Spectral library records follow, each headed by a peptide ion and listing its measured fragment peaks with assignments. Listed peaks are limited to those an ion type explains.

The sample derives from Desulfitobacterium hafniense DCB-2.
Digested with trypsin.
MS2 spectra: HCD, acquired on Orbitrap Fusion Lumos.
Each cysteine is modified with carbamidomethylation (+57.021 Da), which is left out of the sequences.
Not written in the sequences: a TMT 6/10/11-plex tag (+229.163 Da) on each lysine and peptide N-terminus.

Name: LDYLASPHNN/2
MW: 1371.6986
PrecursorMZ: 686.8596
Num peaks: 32
110.072 253 imm(H)
133.061 30 y1
136.076 47 imm(Y)
207.125 286 int. PH-CO
230.078 78 y2-NH3
230.171 248 intact tag
235.120 496 int. PH
247.105 76 y2
252.110 150 int. HN
304.142 56 int. SPH-H2O
315.261 85 a1
322.152 28 int. SPH
343.256 128 b1
349.163 75 int. PHN
367.137 116 y3-NH3
384.164 165 y3
392.183 21 int. DYL
458.283 762 b2
464.191 108 y4-NH3
481.217 155 y4
563.811 67 b8^2+
593.352 140 a3
620.832 27 b9^2+
621.347 999 b3
706.436 198 a4
734.431 995 b4
777.473 78 a5
805.468 910 b5
864.505 235 a6
874.490 623 b6-H2O
892.500 891 b6
989.551 25 b7
Estimated probability: 0.99

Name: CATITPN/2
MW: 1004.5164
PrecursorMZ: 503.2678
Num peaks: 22
133.061 114 y1
171.114 29 int. TP-CO
199.109 24 int. TP
212.104 15 y2-H2O
213.088 221 y2-NH3
215.140 14 int. TI
230.115 999 y2
230.171 142 intact tag
331.163 45 y3
362.208 92 a1
390.203 252 b1
433.246 84 a2
461.241 309 b2
534.294 139 a3
544.278 196 b3-H2O
562.289 880 b3
647.378 157 a4
657.362 119 b4-H2O
675.373 374 b4
748.426 74 a5
758.410 74 b5-H2O
776.421 152 b5
Estimated probability: 0.99

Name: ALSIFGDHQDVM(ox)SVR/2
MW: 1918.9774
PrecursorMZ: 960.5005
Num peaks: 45
110.072 101 imm(H)
175.120 232 y1
230.171 547 intact tag
266.126 50 int. HQ
273.214 294 a1
274.189 119 y2
301.209 596 b1
344.195 52 y3-NH3
361.221 114 y3
381.154 84 int. DHQ
386.299 138 a2
414.294 387 b2
444.259 90 y4-CH4SO
473.331 97 a3
483.316 122 b3-H2O
501.326 638 b3
535.798 63 b8^2+
543.328 605 y5-CH4SO
586.416 150 a4
596.400 107 b4-H2O
599.828 72 b9^2+
607.326 56 y5
614.411 291 b4
648.336 55 b10-H2O^2+
657.341 379 b10^2+
658.355 87 y6-CH4SO
706.876 67 b11^2+
733.485 66 a5
761.480 174 b5
786.414 69 y7-CH4SO
818.502 88 b6
923.474 999 y8-CH4SO
928.501 575 p-CH4SO^2+
933.529 665 b7
987.472 57 y8
1038.501 50 y9-CH4SO
1042.594 70 a8
1070.589 117 b8
1095.522 196 y10-CH4SO
1198.648 60 b9
1242.591 265 y11-CH4SO
1313.674 178 b10
1355.675 99 y12-CH4SO
1442.708 211 y13-CH4SO
1555.793 121 y14-CH4SO
Estimated probability: 0.99